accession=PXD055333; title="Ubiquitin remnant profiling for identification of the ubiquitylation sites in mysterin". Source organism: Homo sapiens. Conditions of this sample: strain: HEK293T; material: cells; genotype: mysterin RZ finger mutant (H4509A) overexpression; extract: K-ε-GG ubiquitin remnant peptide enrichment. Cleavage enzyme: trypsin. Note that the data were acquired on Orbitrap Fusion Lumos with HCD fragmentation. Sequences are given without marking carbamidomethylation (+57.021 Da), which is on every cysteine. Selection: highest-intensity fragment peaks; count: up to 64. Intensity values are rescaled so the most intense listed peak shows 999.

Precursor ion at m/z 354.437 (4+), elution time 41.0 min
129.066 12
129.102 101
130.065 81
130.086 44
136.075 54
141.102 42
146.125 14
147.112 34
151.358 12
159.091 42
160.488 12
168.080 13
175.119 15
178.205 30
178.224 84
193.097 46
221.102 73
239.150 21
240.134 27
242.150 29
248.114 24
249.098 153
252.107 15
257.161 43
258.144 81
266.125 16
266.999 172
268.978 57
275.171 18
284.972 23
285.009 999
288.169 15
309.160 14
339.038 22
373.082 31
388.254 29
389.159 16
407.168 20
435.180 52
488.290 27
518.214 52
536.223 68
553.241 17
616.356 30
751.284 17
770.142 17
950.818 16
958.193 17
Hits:
#1 QHWTMTK(gg)IQK (99%)
Elemental formula: C62H99N19O17S
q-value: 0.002
Protein: Transcription intermediary factor 1-beta (TRIM28, Q13263)
Measured neutral mass: 1413.719 Da
Identified fragments:
  147.112 y1
  275.171 y2
  388.254 y3
  266.125 b2
  129.102 y1-H2O
  130.086 y1-NH3
  257.161 y2-H2O
  258.144 y2-NH3
  248.114 b2-H2O
  249.098 b2-NH3
  435.180 b3-NH3
  536.223 b4-NH3
  159.091 imm. W